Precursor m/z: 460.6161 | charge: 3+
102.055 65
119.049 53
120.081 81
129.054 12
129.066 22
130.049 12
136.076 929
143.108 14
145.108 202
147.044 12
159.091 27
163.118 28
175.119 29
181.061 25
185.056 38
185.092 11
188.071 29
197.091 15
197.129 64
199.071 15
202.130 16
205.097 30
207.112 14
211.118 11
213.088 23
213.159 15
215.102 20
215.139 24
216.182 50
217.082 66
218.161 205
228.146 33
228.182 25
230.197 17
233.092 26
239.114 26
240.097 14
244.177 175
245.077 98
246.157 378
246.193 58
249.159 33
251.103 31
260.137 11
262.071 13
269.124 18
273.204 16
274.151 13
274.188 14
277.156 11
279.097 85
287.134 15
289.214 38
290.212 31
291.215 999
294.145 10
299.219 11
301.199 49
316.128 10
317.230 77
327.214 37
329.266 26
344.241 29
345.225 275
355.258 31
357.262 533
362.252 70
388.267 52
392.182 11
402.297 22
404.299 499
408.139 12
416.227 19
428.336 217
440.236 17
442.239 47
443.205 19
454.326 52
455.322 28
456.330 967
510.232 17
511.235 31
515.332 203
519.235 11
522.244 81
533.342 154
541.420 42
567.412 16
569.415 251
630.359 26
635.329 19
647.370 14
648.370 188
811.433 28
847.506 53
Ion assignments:
immonium E	102.055
immonium Y	136.076
tag ion	145.108
int(LV)	213.159
a1	216.182
int(DE-CO)	217.082
b1	244.177
int(DE)	245.077
int(LY-CO)	249.159
int(YD-CO)	251.103
y1-H2O	273.204
y1-NH3	274.188
int(LY)	277.156
int(YD)	279.097
y1	291.215
a2	329.266
b2	357.262
int(LYD)	392.182
y2	404.299
int(YDE)	408.139
a3	428.336
b3	456.330
y3-H2O	515.332
y3	533.342
a4	541.420
b4	569.415
y4-H2O	630.359
y4	648.370
y5	811.433
b6	847.506
Rank 1: (itraq4)-VLVLYDEIK(itraq4) (high)
Mods: an iTRAQ 4-plex tag on the N-terminus and an iTRAQ 4-plex tag on K9; Molecular formula: C60[13C]6H110N12[15N]2O17; Precursor mass error: -3.7 ppm; Matched intensity: 70%; Backbone bonds with an ion: 8 of 8; Order not shown by the fragments: none

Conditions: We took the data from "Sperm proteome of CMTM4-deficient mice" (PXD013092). Sample source (organism): Mus musculus. Experimental condition: material: sperm; itraq mix: Cmtm4 knockout and wild type. Proteins were cut into peptides with trypsin. Source instrument: Q Exactive.